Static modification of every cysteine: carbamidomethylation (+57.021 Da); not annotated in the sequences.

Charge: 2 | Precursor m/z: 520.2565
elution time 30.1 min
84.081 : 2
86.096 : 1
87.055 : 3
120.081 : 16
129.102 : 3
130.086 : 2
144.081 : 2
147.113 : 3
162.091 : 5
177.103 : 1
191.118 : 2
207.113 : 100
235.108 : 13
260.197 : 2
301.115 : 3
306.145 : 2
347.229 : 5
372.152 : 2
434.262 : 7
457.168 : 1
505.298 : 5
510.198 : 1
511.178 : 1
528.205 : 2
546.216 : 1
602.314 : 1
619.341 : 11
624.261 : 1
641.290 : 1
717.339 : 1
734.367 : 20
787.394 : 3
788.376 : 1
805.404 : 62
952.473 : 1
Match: SFADNASSLK (very strong)
Elemental formula: C44H70N12O17
Explained intensity: 94%
Bonds covered: 9 of 9
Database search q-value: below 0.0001
Protein: Membrane-associated protein VIPP1, chloroplastic (VIPP1, Q03943)
Position in protein: 156-165
Precursor neutral mass: 1038.498 Da
Order not shown by the fragments: none
What each peak is: immonium K-NH3 at 84.081; immonium L/I at 86.096; immonium N at 87.055; immonium F at 120.081; y1-H2O at 129.102; y1-NH3 at 130.086; y1 at 147.113; a2 at 207.113; b2 at 235.108; y2 at 260.197; int. ADN at 301.115; b3 at 306.145; y3 at 347.229; int. ADNA at 372.152; y4 at 434.262; y5 at 505.298; y6-NH3 at 602.314; y6 at 619.341; y7-NH3 at 717.339; y7 at 734.367; y8-H2O at 787.394; y8-NH3 at 788.376; y8 at 805.404; y9 at 952.473

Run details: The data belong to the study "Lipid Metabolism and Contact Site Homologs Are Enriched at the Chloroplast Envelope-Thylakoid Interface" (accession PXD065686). Source organism: Lathyrus oleraceus. Sample conditions: material: chloroplast membrane fraction; extract: sucrose gradient membrane fraction, in-gel tryptic digest. Digestion protease: trypsin. The spectra were recorded on Orbitrap Eclipse.